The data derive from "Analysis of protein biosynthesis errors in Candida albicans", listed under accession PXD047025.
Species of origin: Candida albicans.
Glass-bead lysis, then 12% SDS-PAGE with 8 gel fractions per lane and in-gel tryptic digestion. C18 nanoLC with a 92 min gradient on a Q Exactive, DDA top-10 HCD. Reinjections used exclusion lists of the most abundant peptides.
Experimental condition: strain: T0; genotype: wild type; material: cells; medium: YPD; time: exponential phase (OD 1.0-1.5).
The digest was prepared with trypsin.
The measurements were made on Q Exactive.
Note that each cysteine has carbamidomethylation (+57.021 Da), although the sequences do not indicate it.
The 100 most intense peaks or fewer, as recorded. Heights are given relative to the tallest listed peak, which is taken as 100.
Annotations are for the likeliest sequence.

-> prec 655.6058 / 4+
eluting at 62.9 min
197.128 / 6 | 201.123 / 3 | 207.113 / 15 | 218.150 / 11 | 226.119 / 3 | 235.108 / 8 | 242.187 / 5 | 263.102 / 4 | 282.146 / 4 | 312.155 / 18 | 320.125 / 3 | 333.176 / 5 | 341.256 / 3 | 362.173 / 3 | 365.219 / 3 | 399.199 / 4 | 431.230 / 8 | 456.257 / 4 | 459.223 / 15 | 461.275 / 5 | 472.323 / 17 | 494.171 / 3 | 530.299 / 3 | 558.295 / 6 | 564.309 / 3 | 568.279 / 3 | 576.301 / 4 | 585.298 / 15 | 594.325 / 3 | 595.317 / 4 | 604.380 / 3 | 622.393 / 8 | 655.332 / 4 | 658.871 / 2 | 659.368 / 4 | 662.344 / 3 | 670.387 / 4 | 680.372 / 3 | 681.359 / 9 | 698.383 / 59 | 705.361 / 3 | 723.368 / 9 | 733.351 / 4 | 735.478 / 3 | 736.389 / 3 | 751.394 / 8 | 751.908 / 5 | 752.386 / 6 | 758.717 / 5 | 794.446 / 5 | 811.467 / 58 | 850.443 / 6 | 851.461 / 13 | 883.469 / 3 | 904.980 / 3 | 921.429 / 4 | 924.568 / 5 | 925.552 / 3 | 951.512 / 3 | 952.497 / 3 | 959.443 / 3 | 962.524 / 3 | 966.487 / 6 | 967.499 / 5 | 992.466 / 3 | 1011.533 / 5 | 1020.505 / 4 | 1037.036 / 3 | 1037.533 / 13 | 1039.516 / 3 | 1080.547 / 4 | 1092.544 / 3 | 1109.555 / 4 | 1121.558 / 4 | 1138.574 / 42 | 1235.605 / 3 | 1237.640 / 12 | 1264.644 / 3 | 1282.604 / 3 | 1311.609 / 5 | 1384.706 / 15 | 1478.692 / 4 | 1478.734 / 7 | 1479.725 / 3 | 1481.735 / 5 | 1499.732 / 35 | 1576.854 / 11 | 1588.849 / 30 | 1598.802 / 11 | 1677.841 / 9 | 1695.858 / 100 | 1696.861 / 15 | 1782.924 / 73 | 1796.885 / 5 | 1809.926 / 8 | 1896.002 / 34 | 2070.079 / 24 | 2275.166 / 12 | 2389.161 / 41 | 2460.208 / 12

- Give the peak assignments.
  [(218.15, "y2"), (333.18, "y3"), (461.28, "y4"), (576.30, "y5"), (723.37, "y6"), (851.46, "y7"), (966.49, "y8"), (1037.53, "y9"), (1138.57, "y10"), (1237.64, "y11"), (1384.71, "y12"), (1499.73, "y13"), (1598.80, "y14"), (1695.86, "y15"), (904.98, "y16++"), (456.26, "b4"), (585.30, "b5"), (698.38, "b6"), (811.47, "b7"), (201.12, "y2-NH3"), (705.36, "y6-H2O"), (1020.51, "y9-NH3"), (1121.56, "y10-NH3"), (1481.74, "y13-H2O"), (1677.84, "y15-H2O"), (226.12, "b2-NH3"), (680.37, "b6-H2O"), (681.36, "b6-NH3"), (794.45, "b7-NH3"), (670.39, "a6"), (197.13, "int. PV"), (235.11, "int. DF-CO"), (263.10, "int. DF"), (312.16, "int. PVD"), (362.17, "int. VDF"), (459.22, "int. PVDF"), (558.30, "int. PVDFV"), (967.50, "y8 isotope"), (1696.86, "y15 isotope")]

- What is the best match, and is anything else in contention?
  KNNVELILPVDFVTADKFDKDAK (prob. 0.99)

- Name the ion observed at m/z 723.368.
  The peak at m/z 723.368 comes from y6, that is, the last 6 residues (FDKDAK), charge 1+.

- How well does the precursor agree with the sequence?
  We calculate m/z 655.6062, so the error is -0.6 ppm.

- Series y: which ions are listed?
  y2, y3, y4, y5, y6, y7, y8, y9, y10, y11, y12, y13, y14, y15 and y16.

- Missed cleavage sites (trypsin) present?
  Uncut after K1, K17 and K20; total 3.